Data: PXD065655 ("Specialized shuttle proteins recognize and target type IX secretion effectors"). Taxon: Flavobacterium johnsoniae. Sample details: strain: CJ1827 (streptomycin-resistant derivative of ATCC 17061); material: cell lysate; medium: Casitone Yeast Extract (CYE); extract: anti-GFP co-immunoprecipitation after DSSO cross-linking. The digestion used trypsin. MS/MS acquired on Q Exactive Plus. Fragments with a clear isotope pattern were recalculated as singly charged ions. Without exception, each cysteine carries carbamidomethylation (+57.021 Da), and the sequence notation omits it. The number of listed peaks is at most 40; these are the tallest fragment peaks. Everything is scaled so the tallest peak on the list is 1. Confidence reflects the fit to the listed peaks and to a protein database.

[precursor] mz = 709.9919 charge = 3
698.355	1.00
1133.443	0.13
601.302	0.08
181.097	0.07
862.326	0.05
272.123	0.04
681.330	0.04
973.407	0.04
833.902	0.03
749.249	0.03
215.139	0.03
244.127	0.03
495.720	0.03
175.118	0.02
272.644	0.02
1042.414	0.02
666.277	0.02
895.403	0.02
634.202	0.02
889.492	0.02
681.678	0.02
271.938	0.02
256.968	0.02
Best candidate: DGVLDKDDDCPTVPGPASNR (confidence 0.90)
Calculated mass: 2126.9539 Da
Precursor error: +0.0 ppm
Cleavages seen: 8 of 19
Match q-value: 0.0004
Protein match: Thrombospondin type 3 repeat-containing protein (SAMN05444388_109118, A0A1M5S404)
Protein positions: 334-353
Precursor neutral mass: 2126.954 Da
Peaks accounted for: 175.118 -> y1; 272.644 -> y5++; 601.302 -> y6; 698.355 -> y7; 272.123 -> b3; 973.407 -> b9; 1133.443 -> b10; 666.277 -> b12++; 681.330 -> y7-NH3; 244.127 -> a3